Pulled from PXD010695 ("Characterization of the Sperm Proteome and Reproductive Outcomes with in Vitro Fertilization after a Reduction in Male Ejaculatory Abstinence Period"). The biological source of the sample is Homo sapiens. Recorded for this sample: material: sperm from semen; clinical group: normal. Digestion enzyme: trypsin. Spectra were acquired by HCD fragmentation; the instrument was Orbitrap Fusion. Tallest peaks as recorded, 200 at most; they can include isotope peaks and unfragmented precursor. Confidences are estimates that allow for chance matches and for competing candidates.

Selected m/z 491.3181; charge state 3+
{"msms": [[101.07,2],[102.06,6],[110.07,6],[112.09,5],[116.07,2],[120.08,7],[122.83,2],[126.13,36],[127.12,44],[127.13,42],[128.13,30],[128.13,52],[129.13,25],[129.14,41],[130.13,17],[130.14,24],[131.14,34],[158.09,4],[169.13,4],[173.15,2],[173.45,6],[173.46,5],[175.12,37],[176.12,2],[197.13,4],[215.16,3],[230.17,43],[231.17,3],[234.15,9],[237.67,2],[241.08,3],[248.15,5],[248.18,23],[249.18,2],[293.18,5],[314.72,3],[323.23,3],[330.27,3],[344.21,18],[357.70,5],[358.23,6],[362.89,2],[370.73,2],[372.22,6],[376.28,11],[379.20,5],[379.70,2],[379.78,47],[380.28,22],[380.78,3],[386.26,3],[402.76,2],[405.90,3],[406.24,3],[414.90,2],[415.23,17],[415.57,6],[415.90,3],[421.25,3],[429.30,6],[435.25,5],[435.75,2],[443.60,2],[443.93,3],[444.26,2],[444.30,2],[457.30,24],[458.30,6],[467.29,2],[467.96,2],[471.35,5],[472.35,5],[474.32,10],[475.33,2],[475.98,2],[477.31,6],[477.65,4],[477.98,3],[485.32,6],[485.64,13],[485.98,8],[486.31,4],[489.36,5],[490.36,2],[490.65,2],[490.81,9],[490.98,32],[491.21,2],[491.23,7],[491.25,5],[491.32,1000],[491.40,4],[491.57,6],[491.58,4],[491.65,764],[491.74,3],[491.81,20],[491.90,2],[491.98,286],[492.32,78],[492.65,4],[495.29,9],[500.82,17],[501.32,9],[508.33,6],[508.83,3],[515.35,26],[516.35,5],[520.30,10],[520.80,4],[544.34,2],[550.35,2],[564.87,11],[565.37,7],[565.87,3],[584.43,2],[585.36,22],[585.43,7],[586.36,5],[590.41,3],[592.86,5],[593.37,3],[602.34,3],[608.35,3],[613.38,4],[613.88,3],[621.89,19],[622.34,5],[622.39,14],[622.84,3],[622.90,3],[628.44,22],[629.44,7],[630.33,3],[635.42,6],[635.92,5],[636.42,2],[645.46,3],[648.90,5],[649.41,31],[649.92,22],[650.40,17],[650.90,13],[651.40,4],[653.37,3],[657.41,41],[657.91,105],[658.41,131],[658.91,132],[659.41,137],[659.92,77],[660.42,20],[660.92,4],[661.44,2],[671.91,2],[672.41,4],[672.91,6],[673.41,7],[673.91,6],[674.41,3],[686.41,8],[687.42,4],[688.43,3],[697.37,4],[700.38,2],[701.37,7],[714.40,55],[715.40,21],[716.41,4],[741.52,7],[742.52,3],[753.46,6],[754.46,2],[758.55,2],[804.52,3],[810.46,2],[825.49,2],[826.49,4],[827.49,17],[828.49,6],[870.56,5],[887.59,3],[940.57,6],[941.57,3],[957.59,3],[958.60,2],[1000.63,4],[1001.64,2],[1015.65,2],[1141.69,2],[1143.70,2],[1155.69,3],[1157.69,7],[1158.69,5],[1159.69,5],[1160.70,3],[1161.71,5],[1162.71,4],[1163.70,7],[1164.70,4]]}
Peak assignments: 101.07 is imm Q, 102.06 is imm E, 112.09 is imm R-NH3, 126.13 is tag reporter, 127.12 is tag reporter, 127.13 is tag reporter, 128.13 is tag reporter, 128.13 is tag reporter, 129.13 is tag reporter, 129.14 is tag reporter, 130.13 is tag reporter, 130.14 is tag reporter, 131.14 is tag reporter, 158.09 is y1-NH3, 175.12 is y1, 176.12 is y1 iso1, 230.17 is tag ion, 231.17 is tag ion iso1, 314.72 is y3-NH3++, 323.23 is y3++, 344.21 is b1, 379.78 is y4++, 380.28 is y4++ iso1, 380.78 is y4++ iso2, 429.30 is a2, 444.30 is y5++, 457.30 is b2, 458.30 is b2 iso1, 485.32 is p-H2O+++, 485.64 is p-NH3+++, 485.98 is p-NH3+++ iso1, 486.31 is p-NH3+++ iso2, 491.32 is p+++, 508.33 is y6++, 508.83 is y6++ iso1, 515.35 is y2-NH3, 516.35 is y2-NH3 iso1, 564.87 is y7++, 565.37 is y7++ iso1, 565.87 is y7++ iso2, 584.43 is LLK[TMT6plex] internal, 585.36 is b3, 586.36 is b3 iso1, 628.44 is y3-NH3, 629.44 is y3-NH3 iso1, 645.46 is y3, 649.41 is b7++, 649.92 is b7++ iso1, 686.41 is a4, 697.37 is b4-NH3, 714.40 is b4, 715.40 is b4 iso1, 716.41 is b4 iso2, 741.52 is y4-NH3, 742.52 is y4-NH3 iso1, 758.55 is y4, 810.46 is b5-NH3, 827.49 is b5, 828.49 is b5 iso1, 870.56 is y5-NH3, 887.59 is y5, 940.57 is b6, 941.57 is b6 iso1, 1015.65 is y6
Matches:
1. [TMT6plex]-NIQELLK[TMT6plex]R - confident
Modifications: a TMT 6/10/11-plex tag on the N-terminus and a TMT 6/10/11-plex tag on K7; Elemental formula: C60[13C]8H120N16[15N]2O17; Mass error: +2.5 ppm; Bonds covered: 7 of 7; Protein's organism: Homo sapiens; Neutral mass: 1470.932 Da; Order not fixed by the main ion series: none